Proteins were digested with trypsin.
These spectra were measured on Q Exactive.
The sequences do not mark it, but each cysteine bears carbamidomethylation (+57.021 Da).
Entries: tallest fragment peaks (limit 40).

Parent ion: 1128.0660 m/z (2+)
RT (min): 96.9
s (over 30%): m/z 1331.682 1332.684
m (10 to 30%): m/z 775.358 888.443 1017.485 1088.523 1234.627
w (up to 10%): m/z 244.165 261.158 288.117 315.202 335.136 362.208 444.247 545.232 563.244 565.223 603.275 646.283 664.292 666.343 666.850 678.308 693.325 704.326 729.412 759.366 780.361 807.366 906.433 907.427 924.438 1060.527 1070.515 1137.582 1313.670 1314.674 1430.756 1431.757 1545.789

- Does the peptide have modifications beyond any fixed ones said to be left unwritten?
  No, none.

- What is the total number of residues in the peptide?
  Length: 21 residues.

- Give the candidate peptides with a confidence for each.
  LFTEGYNVPPGSTYTAIEAPK
How sure: confident

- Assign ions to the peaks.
  y2 at 244.17; b2 at 261.16; TEG internal at 288.12; y3 at 315.20; GYN internal at 335.14; b3 at 362.21; y4 at 444.25; PPGSTY internal at 603.28; y13^2 at 666.34; y13^2 iso1 at 666.85; b6-18 at 693.33; y7 at 729.41; b7-18 at 807.37; b8-18 at 906.43; b8-17 at 907.43; b8 at 924.44; y11 at 1137.58; y12 at 1234.63; y13-18 at 1313.67; y13-18 iso1 at 1314.67; y13 at 1331.68; y13 iso1 at 1332.68; y14 at 1430.76; y14 iso1 at 1431.76

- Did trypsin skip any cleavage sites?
  No site was missed.